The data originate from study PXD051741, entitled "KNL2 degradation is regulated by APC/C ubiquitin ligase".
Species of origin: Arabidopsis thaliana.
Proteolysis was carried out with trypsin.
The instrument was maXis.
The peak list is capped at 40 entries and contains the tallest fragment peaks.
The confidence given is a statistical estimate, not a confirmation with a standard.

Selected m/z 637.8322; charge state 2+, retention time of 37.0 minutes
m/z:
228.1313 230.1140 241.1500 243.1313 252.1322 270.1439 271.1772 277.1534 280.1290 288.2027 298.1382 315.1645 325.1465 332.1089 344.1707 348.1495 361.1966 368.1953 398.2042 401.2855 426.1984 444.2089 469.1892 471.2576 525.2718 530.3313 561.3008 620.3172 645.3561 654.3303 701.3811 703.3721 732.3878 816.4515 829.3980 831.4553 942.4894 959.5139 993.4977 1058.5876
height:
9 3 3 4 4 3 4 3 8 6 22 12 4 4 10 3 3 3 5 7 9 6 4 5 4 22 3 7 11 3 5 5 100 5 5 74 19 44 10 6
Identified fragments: 288.20: y2 +LR | 401.29: y3 +I | 530.33: y4 +E | 645.36: y5 +D | 732.39: y6 +S | 831.46: y7 +V | 959.51: y8 +Q | 1058.59: y9 +V | 444.21: b4 | 271.18: y2-NH3 | 942.49: y8-NH3 | 471.26: y8-H2O++ | 298.14: b3-H2O | 426.20: b4-H2O | 525.27: b5-H2O | 243.13: int. EI | 315.16: int. SVQ | 332.11: int. SDE
Putative IDs:
* ESVQVSDEILR, 99%
Mods: none; Elemental formula: C53H91N15O21; Intensity explained: 77%; Bonds covered: 8 of 10; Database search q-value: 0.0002; Neutral mass: 1273.650 Da; Residues the ladder does not order: E1-S2, L10-R11